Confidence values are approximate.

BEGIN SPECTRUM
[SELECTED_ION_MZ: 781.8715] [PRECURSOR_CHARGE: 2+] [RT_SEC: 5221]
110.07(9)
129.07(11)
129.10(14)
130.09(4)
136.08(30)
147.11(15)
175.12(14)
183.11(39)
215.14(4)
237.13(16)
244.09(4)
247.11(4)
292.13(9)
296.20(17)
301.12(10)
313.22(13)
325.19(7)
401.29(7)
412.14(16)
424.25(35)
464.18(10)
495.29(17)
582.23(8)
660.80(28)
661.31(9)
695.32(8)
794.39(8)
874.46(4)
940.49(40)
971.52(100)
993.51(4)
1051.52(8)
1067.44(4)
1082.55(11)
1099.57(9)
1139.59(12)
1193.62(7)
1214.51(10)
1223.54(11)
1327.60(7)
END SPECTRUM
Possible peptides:
1. GAGDYQPTEQDILR	99%
Mods: none | Elemental formula: C66H103N19O25 | Bond coverage: 7 of 13 | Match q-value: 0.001 | Protein's organism: Mus musculus | Cleavage: one end was not made by the enzyme | Residues the ladder does not order: G1-A2, G3-D4, T8-D11
Peak annotations:
129.07 → b2
136.08 → immonium Y
175.12 → y1
244.09 → internal AGD
301.12 → b4
401.29 → y3
464.18 → b5
874.46 → y7
971.52 → y8
1082.55 → y9-NH3
1099.57 → y9

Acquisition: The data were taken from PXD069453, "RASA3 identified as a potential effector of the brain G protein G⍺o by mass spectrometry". Taxonomy: Mus musculus. Whole brain lysate pretreated with GDP or GTPγS; anti-Gαo or control IgG crosslinked-bead IP; short SDS-PAGE gel plug, in-gel trypsin digestion; nanoACQUITY UPLC C18, Q Exactive Plus DDA HCD. Recorded for this sample: material: whole brain lysate immunoprecipitate; treatment: anti-Gαo IP, GDP; dose: 100 µM nucleotide; extract: gel plug in-gel tryptic digest. Proteins were cut into peptides with trypsin. The instrument was Q Exactive Plus.